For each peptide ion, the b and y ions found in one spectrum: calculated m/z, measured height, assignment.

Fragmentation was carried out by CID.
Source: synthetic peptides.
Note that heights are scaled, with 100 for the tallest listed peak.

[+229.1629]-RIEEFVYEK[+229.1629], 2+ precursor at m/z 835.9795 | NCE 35
376.276 49 y1
386.271 18 b1
499.355 6 b2
502.292 1 b6 2+
505.318 16 y2
583.824 2 b7 2+
628.398 50 b3
648.345 6 b8 2+
668.382 38 y3
757.441 100 b4
767.450 17 y4
904.509 8 b5
914.518 58 y5
1003.577 20 b6
1043.561 46 y6
1166.641 17 b7
1172.604 12 y7
1285.688 37 y8
1295.683 51 b8

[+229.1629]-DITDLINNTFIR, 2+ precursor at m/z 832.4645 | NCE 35
345.197 24 b1
435.271 4 y3
458.281 10 b2
536.319 5 y4
559.329 9 b3
650.362 5 y5
660.370 1 y11 2+
674.356 100 b4
764.405 17 y6
787.440 27 b5
877.489 13 y7
900.524 21 b6
990.573 90 y8
1014.567 7 b7
1105.600 13 y9
1128.610 5 b8
1206.648 22 y10
1229.657 3 b9
1319.732 16 y11
1376.726 4 b10
1489.810 7 b11

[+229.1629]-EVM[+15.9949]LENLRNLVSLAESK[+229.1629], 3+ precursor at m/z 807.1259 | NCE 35
463.308 100 y2
592.350 50 y3
663.387 100 y4
847.443 50 b5
863.504 100 y6
979.035 100 b15 2+